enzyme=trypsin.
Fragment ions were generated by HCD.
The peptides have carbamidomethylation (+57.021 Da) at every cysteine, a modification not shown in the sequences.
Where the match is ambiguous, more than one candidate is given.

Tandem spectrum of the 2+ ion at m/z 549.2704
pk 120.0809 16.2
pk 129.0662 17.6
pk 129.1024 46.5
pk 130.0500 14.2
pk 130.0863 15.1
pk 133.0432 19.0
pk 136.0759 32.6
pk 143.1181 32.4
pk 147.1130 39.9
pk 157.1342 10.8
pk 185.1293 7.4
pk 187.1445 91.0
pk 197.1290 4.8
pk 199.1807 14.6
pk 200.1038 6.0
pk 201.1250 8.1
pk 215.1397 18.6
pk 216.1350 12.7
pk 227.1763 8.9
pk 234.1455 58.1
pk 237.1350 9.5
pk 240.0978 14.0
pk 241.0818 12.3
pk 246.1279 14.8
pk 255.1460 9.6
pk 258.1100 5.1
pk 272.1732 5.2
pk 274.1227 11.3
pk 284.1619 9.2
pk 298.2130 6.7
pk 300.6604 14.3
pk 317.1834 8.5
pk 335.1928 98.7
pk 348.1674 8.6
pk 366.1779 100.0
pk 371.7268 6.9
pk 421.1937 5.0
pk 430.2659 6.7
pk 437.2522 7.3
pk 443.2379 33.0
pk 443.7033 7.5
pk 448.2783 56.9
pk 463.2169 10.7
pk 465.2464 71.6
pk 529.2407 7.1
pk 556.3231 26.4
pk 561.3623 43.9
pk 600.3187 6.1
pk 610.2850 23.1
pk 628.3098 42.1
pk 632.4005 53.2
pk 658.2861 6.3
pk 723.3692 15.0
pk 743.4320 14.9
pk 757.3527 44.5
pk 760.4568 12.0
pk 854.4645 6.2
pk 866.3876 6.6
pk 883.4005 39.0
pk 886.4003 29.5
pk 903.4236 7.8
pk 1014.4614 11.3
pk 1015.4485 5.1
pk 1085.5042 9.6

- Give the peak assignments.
  147.1130 y1, 234.1455 y2, 463.2169 y4, 610.2850 y5, 723.3692 y6, 883.4005 y7, 215.1397 b2, 129.1024 y1-H2O, 130.0863 y1-NH3, 216.1350 y2-H2O, 197.1290 b2-H2O, 187.1445 a2, 421.1937 internal-CLF, 120.0809 imm. F, 133.0432 imm. C(cam)

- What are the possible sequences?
  TLCLFNDSK, 99%
Looks chimeric with: DLHVYEEQALITSK (3+, m/z 549.29): 335.1928 y3, 366.1779 b3, 448.2783 y4, 465.2464 b4, 561.3623 y5, 628.3098 b5, 632.4005 y6, 757.3527 b6, 760.4568 y7, 886.4003 b7, 1014.4614 b8